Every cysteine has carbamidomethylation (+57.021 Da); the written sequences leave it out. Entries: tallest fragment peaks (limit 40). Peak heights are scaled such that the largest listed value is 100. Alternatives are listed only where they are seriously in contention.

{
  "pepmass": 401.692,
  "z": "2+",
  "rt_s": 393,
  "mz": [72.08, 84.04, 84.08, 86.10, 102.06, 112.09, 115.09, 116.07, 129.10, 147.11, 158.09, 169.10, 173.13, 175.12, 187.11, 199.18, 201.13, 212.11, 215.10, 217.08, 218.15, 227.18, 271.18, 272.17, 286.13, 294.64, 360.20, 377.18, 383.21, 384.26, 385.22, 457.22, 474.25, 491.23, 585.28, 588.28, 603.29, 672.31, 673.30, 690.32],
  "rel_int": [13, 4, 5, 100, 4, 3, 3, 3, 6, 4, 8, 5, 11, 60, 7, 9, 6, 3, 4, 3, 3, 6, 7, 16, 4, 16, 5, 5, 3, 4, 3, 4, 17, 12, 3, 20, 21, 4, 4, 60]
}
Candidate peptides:
- VDPNSDR [98%]
Modifications: none
Monoisotopic mass: 801.3617 Da
Intensity explained: 32%
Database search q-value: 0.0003
Protein's organism: Saccharomyces cerevisiae
Interpreted peaks: Imm-V = 72.08; Imm-R-NH3 = 112.09; y_1-NH3+ = 158.09; y_1+ = 175.12; a_2+ = 187.11; b_2+ = 215.10; y_5-NH3++ = 286.13; y_5++ = 294.64; y_3+ = 377.18; y_4+ = 491.23; y_5+ = 588.28

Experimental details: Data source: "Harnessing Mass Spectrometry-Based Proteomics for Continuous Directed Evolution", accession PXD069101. Biological source: Saccharomyces cerevisiae. Recorded for this sample: method: nano C18 LC, Orbitrap Fusion DDA, label-free. The protease here was trypsin. Ion dissociation was performed by HCD.